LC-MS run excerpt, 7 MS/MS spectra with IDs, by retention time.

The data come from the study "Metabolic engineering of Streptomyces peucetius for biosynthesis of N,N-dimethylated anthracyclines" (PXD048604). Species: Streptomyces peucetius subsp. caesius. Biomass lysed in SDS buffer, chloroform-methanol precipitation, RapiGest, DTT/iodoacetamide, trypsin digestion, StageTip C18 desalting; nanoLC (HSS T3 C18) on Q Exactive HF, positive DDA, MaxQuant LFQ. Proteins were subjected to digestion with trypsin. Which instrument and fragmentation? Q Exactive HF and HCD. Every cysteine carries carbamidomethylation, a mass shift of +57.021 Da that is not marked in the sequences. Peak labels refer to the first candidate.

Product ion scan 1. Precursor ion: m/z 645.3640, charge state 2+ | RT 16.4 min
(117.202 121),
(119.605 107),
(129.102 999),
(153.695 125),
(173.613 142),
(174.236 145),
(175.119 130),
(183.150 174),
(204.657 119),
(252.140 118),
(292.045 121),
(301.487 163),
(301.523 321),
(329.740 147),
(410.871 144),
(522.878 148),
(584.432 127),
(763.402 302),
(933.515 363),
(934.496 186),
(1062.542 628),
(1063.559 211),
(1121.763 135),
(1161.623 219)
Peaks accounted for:
* 763.402 = y8
* 933.515 = y10 +GL
* 1062.542 = y11 +E
* 1161.623 = y12 +V
* 129.102 = y1-18
First choice: KVEGLGSRSGATK (fairly high)
Molecular formula: C53H96N18O19 | Precursor error: +2.7 ppm | Bonds covered: 4 of 12

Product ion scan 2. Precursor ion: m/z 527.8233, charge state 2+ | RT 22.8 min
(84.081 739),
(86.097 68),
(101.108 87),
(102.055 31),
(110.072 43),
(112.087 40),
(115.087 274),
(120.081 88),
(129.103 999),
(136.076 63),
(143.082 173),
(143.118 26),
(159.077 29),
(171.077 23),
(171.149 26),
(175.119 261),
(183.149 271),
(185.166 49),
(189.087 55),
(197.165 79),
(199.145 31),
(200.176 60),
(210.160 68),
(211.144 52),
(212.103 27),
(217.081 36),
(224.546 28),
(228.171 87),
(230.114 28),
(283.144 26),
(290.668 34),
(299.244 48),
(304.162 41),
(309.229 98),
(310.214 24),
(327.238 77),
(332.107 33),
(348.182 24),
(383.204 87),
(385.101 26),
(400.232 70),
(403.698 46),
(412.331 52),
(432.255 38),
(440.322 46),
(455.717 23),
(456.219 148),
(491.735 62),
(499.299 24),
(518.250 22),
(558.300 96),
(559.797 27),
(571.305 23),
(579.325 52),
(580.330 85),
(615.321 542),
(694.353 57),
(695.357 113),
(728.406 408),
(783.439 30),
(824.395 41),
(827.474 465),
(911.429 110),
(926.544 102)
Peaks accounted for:
* 175.119 = y1 +R
* 400.232 = y4 +PGA
* 558.300 = y6 +GT
* 615.321 = y7 +G
* 728.406 = y8 +L
* 827.474 = y9 +V
* 926.544 = y10 +V
* 228.171 = b2 +KV
* 327.238 = b3 +V
* 440.322 = b4 +L
* 383.204 = y4-17
* 210.160 = b2-18
* 211.144 = b2-17
* 309.229 = b3-18
* 310.214 = b3-17
* 432.255 = b10-17(2+)
* 101.108 = a1
* 200.176 = a2
* 299.244 = a3
* 412.331 = a4
* 84.081 = imm. K-17
* 86.097 = imm. L/I
* 112.087 = imm. R-17
First choice: KVVLGGTPGAR (high)
Molecular formula: C46H83N15O13 | Precursor error: +2.4 ppm | Bonds covered: 7 of 10

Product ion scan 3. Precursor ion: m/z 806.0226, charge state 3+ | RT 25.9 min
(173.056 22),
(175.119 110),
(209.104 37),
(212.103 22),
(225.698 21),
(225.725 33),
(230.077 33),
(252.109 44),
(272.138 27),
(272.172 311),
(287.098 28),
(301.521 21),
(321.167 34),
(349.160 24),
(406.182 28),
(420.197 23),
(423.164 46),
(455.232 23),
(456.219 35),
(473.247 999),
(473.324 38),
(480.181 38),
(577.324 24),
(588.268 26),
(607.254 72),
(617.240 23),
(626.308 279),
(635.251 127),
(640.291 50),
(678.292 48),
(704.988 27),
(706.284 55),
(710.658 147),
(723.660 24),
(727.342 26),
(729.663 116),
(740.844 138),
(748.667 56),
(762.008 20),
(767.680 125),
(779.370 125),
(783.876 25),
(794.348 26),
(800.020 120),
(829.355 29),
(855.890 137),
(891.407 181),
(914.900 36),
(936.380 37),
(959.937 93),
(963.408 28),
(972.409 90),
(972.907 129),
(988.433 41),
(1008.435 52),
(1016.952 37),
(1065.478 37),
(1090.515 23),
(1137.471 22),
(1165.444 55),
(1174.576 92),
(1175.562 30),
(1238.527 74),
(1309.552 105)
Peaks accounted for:
* 175.119 = y1 +R
* 473.247 = y5
* 588.268 = y6 +D
* 626.308 = y12(2+)
* 740.844 = y15(2+) +GGD
* 855.890 = y17(2+) +TE
* 891.407 = y18(2+) +A
* 959.937 = y19(2+) +H
* 988.433 = y20(2+) +G
* 1016.952 = y21(2+) +G
* 1065.478 = y22(2+) +P
* 729.663 = y23(3+) +G
* 748.667 = y24(3+) +G
* 767.680 = y25(3+) +G
* 173.056 = b2 +DG
* 230.077 = b3 +G
* 287.098 = b4 +G
* 635.251 = b8
* 706.284 = b9 +A
* 936.380 = b11 +TE
* 1165.444 = b14 +GGD
* 914.900 = b20(2+)
* 972.409 = b21(2+) +D
* 272.138 = y3-17
* 455.232 = y5-18
* 456.219 = y5-17
* 727.342 = y7-17
* 1090.515 = y10-17
* 1008.435 = y21-17(2+)
* 423.164 = b6-18
* 480.181 = b7-18
* 617.240 = b8-18
* 963.408 = b21-18(2+)
* 607.254 = a8
* 678.292 = a9
* 800.020 = precursor-18(3+)
* 209.104 = int. HA
* 212.103 = int. GGP
* 252.109 = int. GGH
* 349.160 = int. PGGH
* 420.197 = int. PGGHA
* 972.907 = b21(2+) iso1
First choice: DGGGPGGHATEGGDGSSYLRDPSGGR (high)
Molecular formula: C96H146N34O40 | Precursor error: +1.0 ppm | Bonds covered: 14 of 25

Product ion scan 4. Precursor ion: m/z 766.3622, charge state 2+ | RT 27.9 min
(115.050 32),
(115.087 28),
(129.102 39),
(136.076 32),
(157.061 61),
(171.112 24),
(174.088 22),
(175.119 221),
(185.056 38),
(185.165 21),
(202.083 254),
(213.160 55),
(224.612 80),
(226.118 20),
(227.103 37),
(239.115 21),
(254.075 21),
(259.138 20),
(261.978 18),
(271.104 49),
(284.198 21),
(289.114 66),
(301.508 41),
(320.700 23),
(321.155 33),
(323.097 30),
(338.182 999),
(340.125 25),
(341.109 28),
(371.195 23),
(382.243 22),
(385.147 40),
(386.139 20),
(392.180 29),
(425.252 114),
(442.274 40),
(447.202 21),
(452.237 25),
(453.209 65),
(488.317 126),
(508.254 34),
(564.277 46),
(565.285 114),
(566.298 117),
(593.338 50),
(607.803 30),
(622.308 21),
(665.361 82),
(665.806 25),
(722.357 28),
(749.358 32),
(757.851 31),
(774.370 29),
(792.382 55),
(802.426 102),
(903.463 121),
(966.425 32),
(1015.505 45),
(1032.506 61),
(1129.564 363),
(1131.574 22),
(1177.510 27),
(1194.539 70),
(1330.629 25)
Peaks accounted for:
* 175.119 = y1 +R
* 338.182 = y2 +Y
* 453.209 = y3 +D
* 566.298 = y4 +I
* 665.361 = y5 +V
* 802.426 = y6 +H
* 903.463 = y7 +T
* 452.237 = y7(2+)
* 1032.506 = y8 +E
* 1129.564 = y9 +P
* 565.285 = y9(2+)
* 622.308 = y10(2+) +N
* 1330.629 = y11 +S
* 202.083 = b2 +SN
* 289.114 = b3 +S
* 966.425 = b9
* 1194.539 = b11 +ID
* 321.155 = y2-17
* 185.056 = b2-17
* 271.104 = b3-18
* 385.147 = b4-18
* 1177.510 = b11-17
* 174.088 = a2
* 757.851 = precursor-17(2+)
* 185.165 = int. VI-28
* 213.160 = int. VI
* 227.103 = int. PE
* 239.115 = int. TH
* 392.180 = int. IDY
* 564.277 = int. PETHV
* 136.076 = imm. Y
First choice: SNSNPETHVIDYR (high)
Molecular formula: C64H98N20O24 | Precursor error: +2.3 ppm | Bonds covered: 11 of 12

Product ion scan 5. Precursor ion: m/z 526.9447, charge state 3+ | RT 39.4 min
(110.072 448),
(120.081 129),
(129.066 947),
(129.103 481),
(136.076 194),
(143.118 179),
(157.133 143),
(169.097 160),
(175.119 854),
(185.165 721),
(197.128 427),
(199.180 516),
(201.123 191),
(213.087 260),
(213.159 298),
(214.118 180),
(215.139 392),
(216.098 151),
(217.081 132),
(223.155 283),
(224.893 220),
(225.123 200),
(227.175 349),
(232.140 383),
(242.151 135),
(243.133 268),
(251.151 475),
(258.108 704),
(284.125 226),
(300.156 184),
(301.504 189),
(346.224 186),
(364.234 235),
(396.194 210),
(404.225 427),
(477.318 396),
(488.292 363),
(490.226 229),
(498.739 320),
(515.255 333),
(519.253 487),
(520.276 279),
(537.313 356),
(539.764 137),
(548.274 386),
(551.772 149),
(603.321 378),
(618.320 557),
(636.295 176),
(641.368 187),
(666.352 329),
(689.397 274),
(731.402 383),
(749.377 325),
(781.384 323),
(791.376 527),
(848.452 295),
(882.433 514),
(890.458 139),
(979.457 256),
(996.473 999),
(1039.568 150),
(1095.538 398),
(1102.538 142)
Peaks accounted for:
* 175.119 = y1 +R
* 537.313 = y4 +FSK
* 666.352 = y5 +E
* 781.384 = y6 +D
* 882.433 = y7 +T
* 996.473 = y8 +N
* 498.739 = y8(2+)
* 1095.538 = y9 +V
* 548.274 = y9(2+)
* 129.066 = b2 +GA
* 258.108 = b3 +E
* 979.457 = y8-17
* 490.226 = y8-17(2+)
* 539.764 = y9-17(2+)
* 120.081 = imm. F
First choice: GAEIIVNTDEFSKR (high)
Molecular formula: C68H111N19O24 | Precursor error: +4.6 ppm | Bonds covered: 9 of 13

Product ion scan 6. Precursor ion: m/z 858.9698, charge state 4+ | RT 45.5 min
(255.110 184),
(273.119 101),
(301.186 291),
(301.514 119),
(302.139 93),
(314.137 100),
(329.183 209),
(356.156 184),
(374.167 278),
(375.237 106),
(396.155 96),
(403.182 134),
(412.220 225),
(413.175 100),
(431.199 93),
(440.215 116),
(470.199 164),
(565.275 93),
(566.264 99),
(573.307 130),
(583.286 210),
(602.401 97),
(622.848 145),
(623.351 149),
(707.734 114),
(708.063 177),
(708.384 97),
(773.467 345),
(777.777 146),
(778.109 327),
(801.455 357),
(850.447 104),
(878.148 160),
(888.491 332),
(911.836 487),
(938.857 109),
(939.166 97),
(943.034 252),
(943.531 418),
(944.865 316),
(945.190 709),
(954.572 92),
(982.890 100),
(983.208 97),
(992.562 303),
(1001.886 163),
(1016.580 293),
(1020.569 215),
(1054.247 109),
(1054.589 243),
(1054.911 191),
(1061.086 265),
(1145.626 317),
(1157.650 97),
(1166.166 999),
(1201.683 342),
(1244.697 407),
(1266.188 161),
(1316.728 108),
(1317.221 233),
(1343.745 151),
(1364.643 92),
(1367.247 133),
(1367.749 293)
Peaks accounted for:
* 375.237 = y3 +VTR
* 602.401 = y5 +KV
* 773.467 = y7 +GN
* 888.491 = y8 +D
* 1016.580 = y9 +K
* 1145.626 = y10 +E
* 573.307 = y10(2+)
* 1244.697 = y11 +V
* 622.848 = y11(2+)
* 1343.745 = y12 +V
* 943.034 = y17(2+)
* 992.562 = y18(2+) +V
* 1061.086 = y19(2+) +H
* 707.734 = y19(3+)
* 1166.166 = y21(2+) +PI
* 777.777 = y21(3+)
* 1201.683 = y22(2+) +A
* 801.455 = y22(3+)
* 1266.188 = y23(2+) +E
* 1316.728 = y24(2+) +T
* 878.148 = y24(3+)
* 1367.247 = y25(2+) +T
* 911.836 = y25(3+)
* 944.865 = y26(3+) +V
* 1020.569 = y29(3+) +GGI
* 1054.247 = y30(3+) +T
* 273.119 = b3 +GSQ
* 374.167 = b4 +T
* 1157.650 = y21-17(2+)
* 255.110 = b3-18
* 356.156 = b4-18
* 413.175 = b5-18
* 470.199 = b6-18
* 583.286 = b7-18
* 329.183 = int. TGGI
* 403.182 = int. TTEA
* 623.351 = y11(2+) iso1
* 708.063 = y19(3+) iso1
* 778.109 = y21(3+) iso1
* 943.531 = y17(2+) iso1
* 1054.589 = y30(3+) iso1
* 1317.221 = y24(2+) iso1
* 1367.749 = y25(2+) iso1
First choice: GSQTGGIVTTEAPIHVSNVQLVVEKDGNKVVTR (high)
Molecular formula: C147H250N44O50 | Precursor error: +3.7 ppm | Bonds covered: 19 of 32

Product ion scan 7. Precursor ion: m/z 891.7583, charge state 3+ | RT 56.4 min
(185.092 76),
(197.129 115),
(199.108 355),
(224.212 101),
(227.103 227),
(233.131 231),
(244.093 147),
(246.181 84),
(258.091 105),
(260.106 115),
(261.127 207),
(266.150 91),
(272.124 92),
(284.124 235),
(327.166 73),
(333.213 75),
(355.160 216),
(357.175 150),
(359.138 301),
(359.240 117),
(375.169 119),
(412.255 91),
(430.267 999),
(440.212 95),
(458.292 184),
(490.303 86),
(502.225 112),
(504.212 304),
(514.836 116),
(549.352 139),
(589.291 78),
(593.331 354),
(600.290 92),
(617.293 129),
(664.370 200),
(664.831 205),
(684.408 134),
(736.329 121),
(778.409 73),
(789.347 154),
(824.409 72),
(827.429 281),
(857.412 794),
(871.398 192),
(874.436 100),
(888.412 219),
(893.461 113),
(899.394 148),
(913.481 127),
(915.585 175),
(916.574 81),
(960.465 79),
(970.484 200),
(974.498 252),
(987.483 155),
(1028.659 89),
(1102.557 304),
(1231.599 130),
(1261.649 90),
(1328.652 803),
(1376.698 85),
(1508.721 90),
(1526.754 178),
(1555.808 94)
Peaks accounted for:
* 246.181 = y2 +VK
* 333.213 = y3 +S
* 430.267 = y4 +P
* 593.331 = y5 +Y
* 664.370 = y6 +A
* 827.429 = y7 +Y
* 974.498 = y8 +F
* 1102.557 = y10 +GA
* 1231.599 = y11 +E
* 1328.652 = y12 +P
* 664.831 = y12(2+)
* 1526.754 = y14 +PT
* 261.127 = b2 +M[Oxidation]L
* 375.169 = b3 +N
* 504.212 = b4 +E
* 617.293 = b5 +I
* 789.347 = b7 +DG
* 888.412 = b8 +V
* 987.483 = b9 +V
* 412.255 = y4-18
* 197.129 = b2-64
* 440.212 = b4-64
* 824.409 = b8-64
* 233.131 = a2
* 185.092 = int. PS
* 199.108 = int. PT
* 227.103 = int. PE
* 244.093 = int. NE
* 258.091 = int. CP
* 260.106 = int. VC
* 272.124 = int. DGV
* 284.124 = int. PEG
* 355.160 = int. PEGA
* 357.175 = int. LNE
* 359.138 = int. CPT
First choice: M[Oxidation]LNEIDGVVCPTPEGAFYAYPSVK (high)
Molecular formula: C120H181N27O38S2 | Precursor error: +1.1 ppm | Bonds covered: 18 of 23